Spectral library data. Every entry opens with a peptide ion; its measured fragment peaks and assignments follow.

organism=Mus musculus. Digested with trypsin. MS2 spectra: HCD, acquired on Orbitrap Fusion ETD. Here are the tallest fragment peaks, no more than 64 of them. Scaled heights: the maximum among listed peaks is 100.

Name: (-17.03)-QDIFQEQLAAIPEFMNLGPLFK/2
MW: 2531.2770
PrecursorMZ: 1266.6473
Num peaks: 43
120.081 17 imm(F)
126.055 8
138.055 17
138.134 5
144.764 4
159.759 4
162.029 4
163.249 4
168.065 9
173.569 46
173.588 42
177.317 5
186.076 11
204.086 18
211.145 5 IP internal
217.265 5
250.332 5
258.111 10 QE internal
276.134 13 FQ internal
366.142 8
383.916 5
405.177 7 FQE internal
487.220 15 b4
504.239 8
504.316 8 y4
556.345 6
561.341 18 y5
615.277 20 b5
692.754 5
744.320 36 b6
761.365 6
788.460 7 y7
854.359 7 b7-H2O
872.381 16 b7
873.404 6
985.464 43 b8
1056.501 11 b9
1292.677 100 y11
1362.653 6
1405.752 21 y12
1476.800 9 y13
1477.811 9 y13+i
1547.839 8 y14
Match probability: 0.99

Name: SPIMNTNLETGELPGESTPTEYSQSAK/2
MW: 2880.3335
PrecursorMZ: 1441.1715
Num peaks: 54
126.288 6
138.055 12
141.219 8
142.211 6
142.291 7
150.036 14
150.057 57
150.077 12
165.698 7
173.582 12
204.086 13
207.204 8
298.177 15 b3
299.292 9
305.180 10 y3
314.126 8
327.072 8
433.236 8 y4
520.274 28 y5
543.260 14 b5
644.312 11 b6
683.336 22 y6
686.284 11
696.312 10
724.324 11
741.329 16 y14²⁺
767.374 10
854.411 16 b8-NH3
871.427 12 b8
954.465 9
983.450 16 b9-NH3
992.469 9 y9-H2O
993.455 10 y9-NH3
1000.477 11 b9
1010.480 63 y9
1152.078 10
1152.554 20
1153.080 14
1198.545 19 y11
1269.575 9 b12-H2O
1270.579 11 b12-NH3
1288.604 14
1383.654 16 b13-NH3
1384.642 18 y13
1392.169 14
1393.202 32
1393.635 13
1401.681 13
1402.676 14
1423.739 13
1424.625 16
1432.656 15 prec-NH3²⁺
1481.678 100 y14
1594.744 17 y15
Match probability: 0.99